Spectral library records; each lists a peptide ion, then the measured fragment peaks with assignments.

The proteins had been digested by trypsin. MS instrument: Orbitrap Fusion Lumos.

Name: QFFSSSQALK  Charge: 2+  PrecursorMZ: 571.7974
mz[120.081] = 999 "immonium F"
mz[720.391] = 661 "y7"
mz[867.459] = 548 "y8"
mz[231.113] = 450
mz[129.102] = 419 "y1-H2O"
mz[562.793] = 384 "parent-H2O²⁺"
mz[147.113] = 325 "y1"
mz[633.359] = 322 "y6"
mz[248.140] = 321 "a2"
mz[388.220] = 276
mz[230.129] = 259
mz[865.386] = 215 "b8-H2O"
mz[136.076] = 201
mz[175.119] = 194
mz[124.039] = 187
mz[764.359] = 179
mz[130.086] = 162 "y1-NH3"
mz[258.124] = 162 "b2-H2O"
mz[546.325] = 160 "y5"
mz[110.071] = 155
mz[260.198] = 154 "y2"
mz[185.165] = 151
mz[173.129] = 144
mz[331.235] = 133 "y3"
mz[794.349] = 120 "b7-H2O"
mz[895.400] = 109
mz[276.135] = 103 "b2"
mz[207.113] = 97 "internal FS-CO"
mz[201.124] = 96
mz[215.140] = 96
mz[1014.532] = 87 "y9"
mz[219.116] = 85
mz[898.513] = 84
mz[235.109] = 82 "internal FS"
mz[205.065] = 82
mz[471.770] = 80
mz[188.038] = 79
mz[461.199] = 79
mz[226.119] = 77
mz[129.066] = 75
mz[667.312] = 74
mz[259.109] = 73 "b2-NH3"
mz[156.077] = 73
mz[204.134] = 73
mz[274.189] = 72
mz[213.160] = 71
mz[372.168] = 70
mz[374.167] = 68 "internal SSQA"
mz[937.489] = 68
mz[930.391] = 67
mz[775.395] = 67
mz[247.111] = 65
mz[845.470] = 63
mz[839.394] = 62
mz[216.099] = 60 "internal SQ"
mz[251.105] = 60
mz[406.178] = 58 "b3-NH3"
mz[449.762] = 57
mz[187.108] = 57
mz[240.135] = 57
mz[943.413] = 57
mz[978.473] = 56 "b9-H2O"
mz[539.272] = 54
mz[287.136] = 52 "internal SQA"
Probability correct: 99%

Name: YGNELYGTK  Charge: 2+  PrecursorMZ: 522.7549
mz[136.076] = 999 "immonium Y"
mz[881.439] = 423 "y8"
mz[643.369] = 218
mz[468.246] = 201 "y4"
mz[459.247] = 193
mz[129.102] = 190 "y1-H2O"
mz[714.406] = 187
mz[572.332] = 177
mz[824.416] = 165 "y7"
mz[305.183] = 150 "y3"
mz[201.087] = 142
mz[175.119] = 134
mz[221.092] = 129 "b2"
mz[843.449] = 128
mz[173.092] = 127
mz[312.120] = 118
mz[581.330] = 115 "y5"
mz[864.413] = 110 "y8-NH3"
mz[183.076] = 107
mz[383.157] = 101
mz[147.113] = 99 "y1"
mz[758.418] = 99
mz[710.375] = 96 "y6"
mz[102.055] = 90 "immonium E"
mz[193.097] = 84 "a2"
mz[379.712] = 77
mz[590.327] = 74
mz[814.451] = 71
mz[155.082] = 67
mz[312.178] = 65
mz[661.364] = 63
mz[845.445] = 56
mz[490.805] = 56
mz[235.144] = 51
mz[454.194] = 50
mz[187.144] = 49
mz[159.113] = 48
mz[781.390] = 44
mz[932.478] = 43
mz[335.136] = 43 "b3"
mz[148.076] = 42
mz[110.071] = 42
mz[130.086] = 40 "y1-NH3"
mz[692.364] = 37 "y6-H2O"
mz[248.161] = 36 "y2"
mz[301.115] = 35 "internal GNE"
mz[215.139] = 34
mz[147.044] = 34
mz[863.426] = 33 "y8-H2O"
mz[244.093] = 33 "internal NE"
mz[272.125] = 32
mz[914.481] = 30
mz[413.224] = 30
mz[230.150] = 29 "y2-H2O"
mz[931.478] = 29
mz[807.391] = 28 "y7-NH3"
mz[532.244] = 28
mz[284.125] = 28
mz[357.707] = 28
mz[397.174] = 27
mz[330.130] = 27
mz[414.216] = 26
mz[270.145] = 25
mz[586.334] = 25
Probability correct: 99%